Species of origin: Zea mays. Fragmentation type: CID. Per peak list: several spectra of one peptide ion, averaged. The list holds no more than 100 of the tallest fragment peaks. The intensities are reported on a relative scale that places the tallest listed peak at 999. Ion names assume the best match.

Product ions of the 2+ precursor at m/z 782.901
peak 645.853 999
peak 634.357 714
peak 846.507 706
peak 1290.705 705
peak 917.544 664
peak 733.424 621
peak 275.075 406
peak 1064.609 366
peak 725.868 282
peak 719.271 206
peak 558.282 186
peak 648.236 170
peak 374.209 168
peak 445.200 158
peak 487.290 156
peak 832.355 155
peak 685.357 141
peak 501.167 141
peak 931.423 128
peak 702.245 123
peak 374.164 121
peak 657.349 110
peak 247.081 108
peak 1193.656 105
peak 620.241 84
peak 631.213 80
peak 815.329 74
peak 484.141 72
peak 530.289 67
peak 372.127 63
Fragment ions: 374.209 -> y4 | 487.290 -> y5 +L | 634.357 -> y6 +F | 733.424 -> y7 +V | 846.507 -> y8 +L | 917.544 -> y9 +A | 1064.609 -> y10 +F | 1193.656 -> y11 +E | 1290.705 -> y12 +P | 645.853 -> y12(2+) | 725.868 -> y13(2+) +C(+57.02) | 275.075 -> b2 +NC(+57.02) | 372.127 -> b3 +P | 501.167 -> b4 +E | 648.236 -> b5 +F | 719.271 -> b6 +A | 832.355 -> b7 +L | 931.423 -> b8 +V | 484.141 -> b4-NH3 | 631.213 -> b5-NH3 | 702.245 -> b6-NH3 | 815.329 -> b7-NH3 | 247.081 -> a2 | 620.241 -> a5 | 374.164 -> int PEF | 445.200 -> int PEFA | 558.282 -> int PEFAL | 657.349 -> int PEFALV
Leading candidate: NC(+57.02)PEFALVFLGAAR (0.99)
Calculated monoisotopic mass: 1563.7868 Da
Backbone bonds with an ion: 10 of 13
Order not shown by the fragments: G11-R14